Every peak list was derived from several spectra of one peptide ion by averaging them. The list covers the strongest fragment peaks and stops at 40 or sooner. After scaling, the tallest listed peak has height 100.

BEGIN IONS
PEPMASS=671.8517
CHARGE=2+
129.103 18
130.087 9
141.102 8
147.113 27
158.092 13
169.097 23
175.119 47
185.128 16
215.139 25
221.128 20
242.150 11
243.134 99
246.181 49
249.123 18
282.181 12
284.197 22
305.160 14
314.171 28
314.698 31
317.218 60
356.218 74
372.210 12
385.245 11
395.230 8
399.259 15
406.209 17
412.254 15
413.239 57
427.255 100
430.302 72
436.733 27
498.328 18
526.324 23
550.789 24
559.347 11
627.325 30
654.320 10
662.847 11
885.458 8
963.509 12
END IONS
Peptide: IEIDEDRLPSR 99%
Modifications: none
Molecular formula: C56H95N17O21
Intensity explained: 33%
Bonds covered: 6 of 10
From protein: Inner membrane protein YfdC (yfdC, P37327)
Taxon: Escherichia coli
Residues whose order the peaks leave open: I1-E2, R7-S10
Ion assignments:
175.12  y1 +R
314.70  y5^2+
372.21  y6^2+ +D
436.73  y7^2+ +E
550.79  y9^2+ +ID
243.13  b2 +IE
356.22  b3 +I
158.09  y1-17
215.14  a2
662.85  precursor-18^2+

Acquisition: This one is from Escherichia coli. MS2 fragmentation method: HCD.